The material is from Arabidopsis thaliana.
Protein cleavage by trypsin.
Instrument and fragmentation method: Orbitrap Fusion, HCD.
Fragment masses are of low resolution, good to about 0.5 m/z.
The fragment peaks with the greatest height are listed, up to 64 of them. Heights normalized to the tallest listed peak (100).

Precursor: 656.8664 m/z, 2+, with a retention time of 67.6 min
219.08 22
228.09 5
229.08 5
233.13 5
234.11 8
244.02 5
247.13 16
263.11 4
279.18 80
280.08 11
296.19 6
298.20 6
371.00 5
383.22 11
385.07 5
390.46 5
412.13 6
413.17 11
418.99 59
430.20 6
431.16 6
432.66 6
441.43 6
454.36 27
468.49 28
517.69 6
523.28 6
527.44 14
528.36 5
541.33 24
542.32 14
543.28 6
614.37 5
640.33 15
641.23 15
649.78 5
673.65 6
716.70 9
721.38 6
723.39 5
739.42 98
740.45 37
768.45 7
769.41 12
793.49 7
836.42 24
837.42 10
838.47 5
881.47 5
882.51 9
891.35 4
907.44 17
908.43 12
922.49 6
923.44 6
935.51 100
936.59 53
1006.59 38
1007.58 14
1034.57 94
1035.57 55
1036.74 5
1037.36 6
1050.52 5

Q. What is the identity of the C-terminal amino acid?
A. Leucine or isoleucine, L/I.

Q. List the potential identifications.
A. AAIRDPDPVVFL
Estimated confidence: 99%

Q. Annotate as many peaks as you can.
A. 935.51 (b9), 739.42 (b7), 1034.57 (b10), 279.18 (y2), 418.99 (b8^2+), 1035.57 (b10 M+1), 936.59 (b9 M+1), 740.45 (b7 M+1), 468.49 (b9^2+), 836.42 (b8), 527.44 (b5), 837.42 (b8 M+1), 768.45 (y7-H2O), 721.38 (b7-H2O), 228.09 (a3), 528.36 (b5 M+1)